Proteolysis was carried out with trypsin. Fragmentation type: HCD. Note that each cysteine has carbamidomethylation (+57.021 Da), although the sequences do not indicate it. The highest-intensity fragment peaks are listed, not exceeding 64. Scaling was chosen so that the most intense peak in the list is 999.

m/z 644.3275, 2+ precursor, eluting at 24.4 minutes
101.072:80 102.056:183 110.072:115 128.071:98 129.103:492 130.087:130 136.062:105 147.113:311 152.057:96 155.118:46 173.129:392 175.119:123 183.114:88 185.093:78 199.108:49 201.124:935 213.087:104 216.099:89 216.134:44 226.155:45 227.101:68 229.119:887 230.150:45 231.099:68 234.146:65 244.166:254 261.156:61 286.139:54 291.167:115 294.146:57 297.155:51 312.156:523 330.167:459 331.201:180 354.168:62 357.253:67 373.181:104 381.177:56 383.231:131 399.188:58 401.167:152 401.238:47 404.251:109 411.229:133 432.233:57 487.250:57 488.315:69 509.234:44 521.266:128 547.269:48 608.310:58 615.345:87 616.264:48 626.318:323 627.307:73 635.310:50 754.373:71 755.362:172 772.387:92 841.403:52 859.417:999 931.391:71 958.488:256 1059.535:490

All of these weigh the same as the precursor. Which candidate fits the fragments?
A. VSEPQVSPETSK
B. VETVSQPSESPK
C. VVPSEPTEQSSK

B, which is VETVSQPSESPK. Compare the matched b and y ions: 2 for A, 10 for B and 3 for C.

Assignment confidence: secure
Interpreted peaks: 859.417 y8, 201.124 a2, 229.119 b2, 312.156 b3-H2O, 129.103 y1-H2O, 1059.535 y10, 330.167 b3, 626.318 b6-H2O, 147.113 y1, 958.488 y9, 244.166 y2, 102.056 imm(E), 331.201 y3, 755.362 y7-NH3, 401.167 int. PSES, 411.229 b4-H2O, 130.087 y1-NH3, 521.266 y10-H2O++, 213.087 int. ET-H2O, 772.387 y7, 216.099 int. SQ, 101.072 imm(Q), 185.093 int. PS, 754.373 y7-H2O, 231.099 int. ET, 841.403 y8-H2O, 547.269 y5, 226.155 y2-H2O